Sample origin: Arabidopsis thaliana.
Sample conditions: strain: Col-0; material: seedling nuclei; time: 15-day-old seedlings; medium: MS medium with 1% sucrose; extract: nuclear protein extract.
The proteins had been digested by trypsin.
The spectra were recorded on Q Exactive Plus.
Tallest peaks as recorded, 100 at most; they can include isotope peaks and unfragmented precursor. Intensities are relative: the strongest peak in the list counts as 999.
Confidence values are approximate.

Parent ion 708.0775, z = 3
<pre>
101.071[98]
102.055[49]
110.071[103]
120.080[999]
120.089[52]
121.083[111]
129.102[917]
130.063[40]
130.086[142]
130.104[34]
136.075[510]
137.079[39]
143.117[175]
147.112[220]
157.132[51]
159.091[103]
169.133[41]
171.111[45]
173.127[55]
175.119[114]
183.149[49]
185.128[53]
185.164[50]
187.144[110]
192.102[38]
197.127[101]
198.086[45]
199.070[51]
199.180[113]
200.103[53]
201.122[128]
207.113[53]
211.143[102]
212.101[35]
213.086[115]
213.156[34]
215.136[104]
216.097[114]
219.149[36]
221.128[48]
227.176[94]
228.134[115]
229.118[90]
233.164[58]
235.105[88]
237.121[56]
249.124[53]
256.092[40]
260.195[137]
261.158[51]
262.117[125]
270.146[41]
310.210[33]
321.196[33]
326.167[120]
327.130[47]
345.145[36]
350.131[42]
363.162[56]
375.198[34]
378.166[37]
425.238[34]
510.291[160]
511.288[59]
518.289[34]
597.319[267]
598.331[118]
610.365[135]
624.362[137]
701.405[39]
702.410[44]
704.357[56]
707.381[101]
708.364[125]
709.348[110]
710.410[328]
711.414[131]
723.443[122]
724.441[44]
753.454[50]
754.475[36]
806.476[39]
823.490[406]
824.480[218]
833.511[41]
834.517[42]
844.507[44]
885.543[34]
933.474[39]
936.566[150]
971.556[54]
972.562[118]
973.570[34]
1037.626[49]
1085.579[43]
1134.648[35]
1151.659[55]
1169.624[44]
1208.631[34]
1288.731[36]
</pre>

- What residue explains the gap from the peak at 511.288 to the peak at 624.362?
  The interval measures 113.074 and matches leucine or isoleucine (L/I), residue mass 113.084.

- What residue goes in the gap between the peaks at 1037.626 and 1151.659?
  Gap of 114.033 observed, consistent with residue mass 114.043 for asparagine (N).

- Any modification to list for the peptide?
  Modifications to report: none.

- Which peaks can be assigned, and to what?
  147.11 y1 +K, 260.20 y2 +L, 510.29 y4 +SY, 597.32 y5 +S, 710.41 y6 +L, 823.49 y7 +L, 936.57 y8 +L, 1037.63 y9 +T, 1151.66 y10 +N, 806.48 y14++, 171.11 b2 +GL, 511.29 b5 +KPD, 624.36 b6 +I, 723.44 b7 +V, 824.48 b8 +T, 971.56 b9 +F, 1085.58 b10 +N, 129.10 y1-H2O, 130.09 y1-NH3, 1134.65 y10-NH3, 1169.62 b11-NH3, 143.12 a2, 702.41 precursor-NH3+++, 173.13 internal-VT-CO, 187.14 internal-TL-CO, 197.13 internal-TL-H2O, 198.09 internal-NT-H2O, 199.18 internal-LL-CO, 201.12 internal-VT, 213.09 internal-PD, 215.14 internal-TL, 216.10 internal-NT, 221.13 internal-TF-CO, 227.18 internal-LL, 229.12 internal-DI, 249.12 internal-TF, 262.12 internal-FN, 326.17 internal-PDI, 363.16 internal-TFN, 425.24 internal-PDIV, 120.08 imm(F), 136.08 imm(Y), 121.08 imm(F) 13C, 130.10 y1-H2O 13C, 137.08 imm(Y) 13C, 711.41 y6 13C, 724.44 b7 13C

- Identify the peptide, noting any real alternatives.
  GLKPDIVTFNTLLLSSYLK
Conf.: 99%
Also possible: -

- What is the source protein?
  Small ribosomal subunit protein mS78 (rPPR3a) (At1g55890, Q9LG23), residues 210 to 228 (not unique: other genes encoding it, 2).

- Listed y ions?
  y1, y2, y4, y5, y6, y7, y8, y9, y10 and y14.